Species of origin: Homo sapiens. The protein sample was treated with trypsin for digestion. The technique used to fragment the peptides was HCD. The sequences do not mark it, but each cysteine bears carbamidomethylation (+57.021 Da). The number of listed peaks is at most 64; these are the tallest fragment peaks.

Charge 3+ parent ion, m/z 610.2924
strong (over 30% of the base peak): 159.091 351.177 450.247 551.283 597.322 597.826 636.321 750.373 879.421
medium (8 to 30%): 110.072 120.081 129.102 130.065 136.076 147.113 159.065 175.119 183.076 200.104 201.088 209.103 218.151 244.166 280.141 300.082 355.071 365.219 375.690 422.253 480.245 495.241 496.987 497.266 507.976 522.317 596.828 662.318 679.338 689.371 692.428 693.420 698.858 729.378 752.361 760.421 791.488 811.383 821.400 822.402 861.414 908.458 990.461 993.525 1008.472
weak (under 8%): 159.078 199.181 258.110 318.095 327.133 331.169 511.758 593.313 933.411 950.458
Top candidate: AHAAVWNAQ[Deamidated]EAQADFAK (0.75); else AHAAVWN[Deamidated]AQEAQADFAK (0.25)
Too few site-determining ions to place the modification firmly.
Taxon: Homo sapiens
Measured neutral mass: 1827.855 Da
Labelled peaks (first sequence):
110.072  immonium H
120.081  immonium F
129.102  y1-H2O
147.113  y1
159.091  immonium W
200.104  internal AQ
201.088  internal AQ[Deamidated]
209.103  b2
218.151  y2
280.141  b3
331.169  y6-H2O++
351.177  b4
365.219  y3
375.690  b7++
422.253  a5
450.247  b5
480.245  y4
551.283  y5
636.321  b6
662.318  y6-NH3
679.338  y6
750.373  b7
821.400  b8
861.414  y8-H2O
879.421  y8
933.411  b9-NH3
950.458  b9
990.461  y9-H2O
1008.472  y9